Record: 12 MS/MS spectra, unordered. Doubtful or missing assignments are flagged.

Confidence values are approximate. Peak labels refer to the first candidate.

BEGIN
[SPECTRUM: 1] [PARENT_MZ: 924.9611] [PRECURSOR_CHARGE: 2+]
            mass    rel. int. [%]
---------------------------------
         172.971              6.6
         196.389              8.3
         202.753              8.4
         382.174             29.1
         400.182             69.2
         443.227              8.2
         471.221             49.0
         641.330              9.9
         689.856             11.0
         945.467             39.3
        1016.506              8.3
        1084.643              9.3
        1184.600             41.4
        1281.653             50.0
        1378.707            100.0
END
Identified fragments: none
Top hit: no confident match

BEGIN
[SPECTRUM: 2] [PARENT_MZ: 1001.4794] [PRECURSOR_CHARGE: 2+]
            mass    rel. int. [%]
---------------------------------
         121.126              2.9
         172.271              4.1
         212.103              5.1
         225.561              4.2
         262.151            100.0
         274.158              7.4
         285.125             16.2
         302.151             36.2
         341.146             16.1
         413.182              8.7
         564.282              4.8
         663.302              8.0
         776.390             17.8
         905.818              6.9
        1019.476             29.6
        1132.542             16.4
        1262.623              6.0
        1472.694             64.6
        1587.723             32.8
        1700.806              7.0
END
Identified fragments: none
Top hit: unassigned

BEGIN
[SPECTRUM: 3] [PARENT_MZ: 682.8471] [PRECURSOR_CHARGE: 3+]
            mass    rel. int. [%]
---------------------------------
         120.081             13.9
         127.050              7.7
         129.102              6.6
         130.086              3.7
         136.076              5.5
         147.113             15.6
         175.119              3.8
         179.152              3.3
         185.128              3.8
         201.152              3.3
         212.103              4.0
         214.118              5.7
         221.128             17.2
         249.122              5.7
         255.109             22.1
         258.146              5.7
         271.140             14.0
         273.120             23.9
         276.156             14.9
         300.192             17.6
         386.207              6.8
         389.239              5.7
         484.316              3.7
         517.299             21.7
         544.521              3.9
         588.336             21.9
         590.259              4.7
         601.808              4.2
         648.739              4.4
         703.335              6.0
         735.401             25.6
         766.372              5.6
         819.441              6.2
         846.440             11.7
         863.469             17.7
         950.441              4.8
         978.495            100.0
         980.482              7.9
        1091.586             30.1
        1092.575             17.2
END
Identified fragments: none
Top hit: no confident match

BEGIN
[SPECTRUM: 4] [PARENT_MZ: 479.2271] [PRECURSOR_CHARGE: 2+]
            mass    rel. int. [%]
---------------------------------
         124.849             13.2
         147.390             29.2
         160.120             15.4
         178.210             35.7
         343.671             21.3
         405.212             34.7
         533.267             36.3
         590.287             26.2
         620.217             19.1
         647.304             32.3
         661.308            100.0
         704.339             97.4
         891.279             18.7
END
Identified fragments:
647.304,y5
Top hit: YFAEYHK (tentative)

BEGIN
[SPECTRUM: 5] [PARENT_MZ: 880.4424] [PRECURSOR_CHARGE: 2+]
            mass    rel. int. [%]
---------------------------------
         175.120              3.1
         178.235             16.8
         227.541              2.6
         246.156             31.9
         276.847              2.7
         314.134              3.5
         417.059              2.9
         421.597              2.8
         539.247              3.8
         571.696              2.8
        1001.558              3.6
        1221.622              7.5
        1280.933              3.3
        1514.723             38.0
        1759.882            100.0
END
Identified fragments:
1759.882,precursor
1514.723,b13
246.156,y2
1221.622,y10
539.247,b5
175.120,y1
Top hit: (-17.03)-QLAQDFFLREPADAR (tentative)

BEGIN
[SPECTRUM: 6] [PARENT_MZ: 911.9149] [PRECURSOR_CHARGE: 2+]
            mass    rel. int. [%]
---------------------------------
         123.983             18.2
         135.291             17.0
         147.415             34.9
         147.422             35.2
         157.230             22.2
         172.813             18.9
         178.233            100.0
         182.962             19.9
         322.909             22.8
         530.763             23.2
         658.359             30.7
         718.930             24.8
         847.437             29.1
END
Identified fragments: none
Top hit: DDAKFM(+15.99)HMMHLM(+15.99)KR (doubtful) / DDAKFM(+15.99)HM(+15.99)MHLMKR (doubtful) / DDAKFM(+15.99)HMM(+15.99)HLMKR (doubtful) / DDAKFMHMM(+15.99)HLM(+15.99)KR (doubtful)

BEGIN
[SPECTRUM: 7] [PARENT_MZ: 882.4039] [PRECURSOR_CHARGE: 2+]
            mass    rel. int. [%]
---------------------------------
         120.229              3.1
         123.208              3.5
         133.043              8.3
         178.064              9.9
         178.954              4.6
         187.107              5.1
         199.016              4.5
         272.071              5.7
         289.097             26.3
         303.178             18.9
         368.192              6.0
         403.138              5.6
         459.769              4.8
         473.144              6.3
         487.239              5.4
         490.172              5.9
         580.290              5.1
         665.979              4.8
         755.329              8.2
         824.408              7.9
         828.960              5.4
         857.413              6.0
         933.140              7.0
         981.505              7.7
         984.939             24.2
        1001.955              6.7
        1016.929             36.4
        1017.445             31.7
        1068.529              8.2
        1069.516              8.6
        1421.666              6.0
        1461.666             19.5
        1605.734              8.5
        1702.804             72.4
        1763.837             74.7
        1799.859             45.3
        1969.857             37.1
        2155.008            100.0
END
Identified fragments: none
Top hit: unassigned

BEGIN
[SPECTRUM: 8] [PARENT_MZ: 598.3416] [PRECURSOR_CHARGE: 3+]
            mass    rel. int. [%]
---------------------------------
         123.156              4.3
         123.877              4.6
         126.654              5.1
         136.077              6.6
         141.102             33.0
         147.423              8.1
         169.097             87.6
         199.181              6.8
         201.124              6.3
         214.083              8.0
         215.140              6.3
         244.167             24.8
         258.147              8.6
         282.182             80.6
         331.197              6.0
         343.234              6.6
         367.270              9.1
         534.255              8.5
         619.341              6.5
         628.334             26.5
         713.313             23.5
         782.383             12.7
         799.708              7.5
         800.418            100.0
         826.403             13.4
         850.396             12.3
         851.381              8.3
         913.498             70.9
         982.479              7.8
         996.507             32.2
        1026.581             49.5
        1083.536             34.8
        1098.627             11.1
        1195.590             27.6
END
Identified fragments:
913.498,b9
244.167,y2
258.147,b3
201.124,b2
Top hit: SLGGIDIKEVIRMHPK (doubtful)

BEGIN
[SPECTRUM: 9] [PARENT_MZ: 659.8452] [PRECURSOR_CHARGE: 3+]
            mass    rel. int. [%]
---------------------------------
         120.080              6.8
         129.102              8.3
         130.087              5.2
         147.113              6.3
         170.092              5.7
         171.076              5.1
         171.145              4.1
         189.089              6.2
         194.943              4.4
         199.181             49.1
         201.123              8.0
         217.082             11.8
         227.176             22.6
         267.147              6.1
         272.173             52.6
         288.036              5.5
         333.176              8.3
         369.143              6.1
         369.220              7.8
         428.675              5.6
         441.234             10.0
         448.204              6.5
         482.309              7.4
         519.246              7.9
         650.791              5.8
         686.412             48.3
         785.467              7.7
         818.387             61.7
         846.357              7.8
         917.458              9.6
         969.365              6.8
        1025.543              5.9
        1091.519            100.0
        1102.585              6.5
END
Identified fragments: none
Top hit: unknown

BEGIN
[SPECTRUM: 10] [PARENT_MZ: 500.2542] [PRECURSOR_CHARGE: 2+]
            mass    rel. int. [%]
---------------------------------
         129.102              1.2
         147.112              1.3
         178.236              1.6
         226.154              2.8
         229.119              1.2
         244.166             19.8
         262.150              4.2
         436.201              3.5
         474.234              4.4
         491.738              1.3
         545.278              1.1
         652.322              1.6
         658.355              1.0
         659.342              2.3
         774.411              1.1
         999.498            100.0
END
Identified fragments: none
Top hit: no peptide assigned

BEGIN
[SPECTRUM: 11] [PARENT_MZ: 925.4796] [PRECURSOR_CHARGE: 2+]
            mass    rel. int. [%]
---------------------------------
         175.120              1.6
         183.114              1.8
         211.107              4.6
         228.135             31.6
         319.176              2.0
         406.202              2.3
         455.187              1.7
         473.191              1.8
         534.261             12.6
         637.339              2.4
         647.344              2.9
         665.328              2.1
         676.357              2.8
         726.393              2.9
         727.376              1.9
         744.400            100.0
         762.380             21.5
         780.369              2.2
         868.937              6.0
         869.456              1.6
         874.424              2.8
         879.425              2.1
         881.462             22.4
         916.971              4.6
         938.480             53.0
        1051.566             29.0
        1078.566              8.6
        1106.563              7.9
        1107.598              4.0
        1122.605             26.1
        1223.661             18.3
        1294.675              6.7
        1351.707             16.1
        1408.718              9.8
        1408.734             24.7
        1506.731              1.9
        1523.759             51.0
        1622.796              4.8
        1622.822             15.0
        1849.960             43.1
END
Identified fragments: none
Top hit: not identified

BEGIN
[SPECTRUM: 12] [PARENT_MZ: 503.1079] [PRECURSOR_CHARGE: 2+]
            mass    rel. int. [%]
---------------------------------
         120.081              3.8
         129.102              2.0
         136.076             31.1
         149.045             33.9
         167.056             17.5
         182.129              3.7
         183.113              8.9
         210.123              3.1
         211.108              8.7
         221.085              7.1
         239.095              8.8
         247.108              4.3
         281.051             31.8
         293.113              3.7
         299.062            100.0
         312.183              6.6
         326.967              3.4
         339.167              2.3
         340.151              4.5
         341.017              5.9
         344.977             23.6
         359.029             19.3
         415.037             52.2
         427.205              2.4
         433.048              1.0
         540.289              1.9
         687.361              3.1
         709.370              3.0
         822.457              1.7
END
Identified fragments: none
Top hit: no peptide assigned

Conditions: Species listed for the study: Spodoptera frugiperda and Trichoplusia ni. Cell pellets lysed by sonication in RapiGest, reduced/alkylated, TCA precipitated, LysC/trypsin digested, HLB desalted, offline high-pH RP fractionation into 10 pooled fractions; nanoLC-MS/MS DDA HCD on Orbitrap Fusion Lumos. Cleaved with trypsin. Charge deconvolution was applied to those fragments whose charge was readable.